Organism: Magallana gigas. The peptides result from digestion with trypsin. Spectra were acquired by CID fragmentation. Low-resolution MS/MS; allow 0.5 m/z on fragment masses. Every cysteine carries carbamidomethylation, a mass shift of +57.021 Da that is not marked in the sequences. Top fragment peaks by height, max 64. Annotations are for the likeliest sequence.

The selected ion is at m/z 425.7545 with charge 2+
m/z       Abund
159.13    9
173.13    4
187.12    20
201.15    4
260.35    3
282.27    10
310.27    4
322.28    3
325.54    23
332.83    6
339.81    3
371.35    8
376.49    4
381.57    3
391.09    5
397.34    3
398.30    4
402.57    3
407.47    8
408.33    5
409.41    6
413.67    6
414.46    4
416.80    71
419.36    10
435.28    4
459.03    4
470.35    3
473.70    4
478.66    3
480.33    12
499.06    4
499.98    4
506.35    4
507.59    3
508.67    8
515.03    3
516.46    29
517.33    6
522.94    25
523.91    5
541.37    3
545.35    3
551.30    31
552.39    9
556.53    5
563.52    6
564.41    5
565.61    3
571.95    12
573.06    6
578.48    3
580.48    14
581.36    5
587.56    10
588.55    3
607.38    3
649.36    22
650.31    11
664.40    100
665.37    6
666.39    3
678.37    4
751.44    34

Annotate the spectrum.
y2 (310.27); y3 (409.41); y4 (480.33); y5 (551.30); y6 (664.40); y7 (751.44); b2 (187.12); b4 (371.35); b6 (541.37); b3-H2O (282.27); a2 (159.13); precursor-H2O^2+ (416.80); y5 isotope (552.39); y6 isotope (665.37)

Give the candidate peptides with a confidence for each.
VSLAAVYK
Match probability: 99%
Other contenders: none in contention

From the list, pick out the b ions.
b2, b4 and b6.